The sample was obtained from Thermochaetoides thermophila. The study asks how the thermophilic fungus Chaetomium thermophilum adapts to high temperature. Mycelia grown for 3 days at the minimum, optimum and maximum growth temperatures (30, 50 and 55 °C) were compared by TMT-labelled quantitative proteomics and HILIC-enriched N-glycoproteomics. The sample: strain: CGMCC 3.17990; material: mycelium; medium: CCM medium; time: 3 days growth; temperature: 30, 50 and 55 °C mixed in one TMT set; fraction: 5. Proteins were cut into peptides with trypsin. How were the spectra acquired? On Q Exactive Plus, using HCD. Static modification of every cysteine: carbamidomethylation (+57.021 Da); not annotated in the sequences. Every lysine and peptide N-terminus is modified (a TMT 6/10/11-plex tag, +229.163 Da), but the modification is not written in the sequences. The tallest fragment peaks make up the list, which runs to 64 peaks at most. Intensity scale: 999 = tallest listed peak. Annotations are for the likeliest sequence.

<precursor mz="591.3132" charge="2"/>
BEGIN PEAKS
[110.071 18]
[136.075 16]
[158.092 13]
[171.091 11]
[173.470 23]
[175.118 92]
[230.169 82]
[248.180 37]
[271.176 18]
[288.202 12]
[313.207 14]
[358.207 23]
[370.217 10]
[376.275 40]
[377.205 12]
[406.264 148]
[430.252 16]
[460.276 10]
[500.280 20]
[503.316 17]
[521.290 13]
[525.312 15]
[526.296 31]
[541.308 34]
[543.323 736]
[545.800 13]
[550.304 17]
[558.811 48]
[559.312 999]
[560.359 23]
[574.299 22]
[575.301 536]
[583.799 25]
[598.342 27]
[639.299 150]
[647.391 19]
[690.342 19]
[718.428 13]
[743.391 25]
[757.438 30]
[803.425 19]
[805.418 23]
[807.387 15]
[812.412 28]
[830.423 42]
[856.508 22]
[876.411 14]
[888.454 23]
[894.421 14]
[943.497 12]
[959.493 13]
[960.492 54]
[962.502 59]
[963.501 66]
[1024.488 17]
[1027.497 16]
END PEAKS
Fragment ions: y1 (175.118) | y2 (288.202) | y5 (543.323) | y7 (805.418) | b1 (377.205) | b3 (639.299) | b5 (807.387) | b6 (894.421) | y1-NH3 (158.092) | y2-NH3 (271.176) | y3-NH3 (358.207) | y5-H2O (525.312) | y5-NH3 (526.296) | b2-CH4SO (460.276) | b3-CH4SO (575.301) | b5-CH4SO (743.391) | b6-CH4SO (830.423) | b6-H2O (876.411) | p-CH4SO(2+) (559.312) | whole tag (230.169)
Best candidate: M[Oxidation]FDPASIR
Confidence in the match: 0.99
Formula: C49[13C]4H85N12[15N]O15S
Theoretical neutral mass: 1180.6113 Da
Precursor error: +0.4 ppm
Intensity explained: 74%
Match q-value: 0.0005
From protein: Putative 40S ribosomal protein (CTHT_0018890, G0S2Y0)
Residues whose order the peaks leave open: F2-D3, P4-A5